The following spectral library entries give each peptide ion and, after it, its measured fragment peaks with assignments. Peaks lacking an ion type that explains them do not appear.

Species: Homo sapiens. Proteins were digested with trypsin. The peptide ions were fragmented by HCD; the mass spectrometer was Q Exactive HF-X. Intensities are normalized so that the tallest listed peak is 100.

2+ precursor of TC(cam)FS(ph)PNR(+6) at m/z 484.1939
231.1313 1 <y4-98^2>
234.0907 10 <a2>
244.0745 1 <b2-18>
262.0856 20 <b2>
278.1542 1 <y2-17>
280.1108 5 <int. C(cam)F-28>
295.1823 3 <y2>
304.6649 2 <y5-98^2>
308.1067 4 <int. C(cam)F>
374.2218 1 <y3-18>
375.2075 3 <y3-17>
384.6816 5 <y6-98^2>
392.2350 29 <y3>
424.6651 2 <y6-18^2>
433.6705 6 <y6^2>
435.2060 2 <p-98^2>
461.2564 20 <y4-98>
478.1753 1 <b4-98>
541.2244 3 <y4-18>
559.2319 6 <y4>
608.3250 100 <y5-98>
706.3024 8 <y5>
768.3553 9 <y6-98>
849.3080 1 <y6-17>
866.3288 1 <y6>
Chance of being right: 99%

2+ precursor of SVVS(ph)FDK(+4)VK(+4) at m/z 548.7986
232.1962 2 <y2-18>
248.1546 4 <int. DK(+4)>
250.2062 7 <y2>
268.1664 2 <b3-18>
286.1769 4 <b3>
355.1982 3 <b4-98>
357.2226 3 <y6-98^2>
364.3192 2 <y3-18>
382.3294 8 <y3>
406.7595 42 <y7-98^2>
456.2937 7 <y8-98^2>
497.3533 5 <y4>
499.8111 21 <p-98^2>
713.4434 23 <y6-98>
749.4181 2 <b7-98>
812.5127 100 <y7-98>
848.4850 5 <b8-98>
910.4899 3 <y7>
Chance of being right: 99%

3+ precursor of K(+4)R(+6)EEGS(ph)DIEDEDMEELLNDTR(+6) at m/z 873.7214
245.0769 17 <int. ED>
259.0924 16 <int. EE>
282.1869 100 <y2>
397.2093 16 <y3>
397.7062 22 <b7-98^2>
511.2561 62 <y4>
518.7698 19 <b9-98^2>
576.2763 22 <b10-98^2>
624.3402 91 <y5>
698.3174 53 <b12-98^2>
737.4282 70 <y6>
747.3030 30 <b12^2>
794.4051 71 <b7-98>
828.3554 38 <b14-98^2>
866.4695 88 <y7>
877.3467 17 <b14^2>
892.8783 38 <b15-98^2>
907.4866 17 <b8-98>
941.8747 23 <b15^2>
949.4364 24 <b16-98^2>
995.5126 96 <y8>
1036.5154 18 <b9-98>
1126.5441 41 <y9>
1151.5588 20 <b10-98>
1241.5806 51 <y10>
1395.6312 26 <b12-98>
1485.6501 27 <y12>
Chance of being right: 99%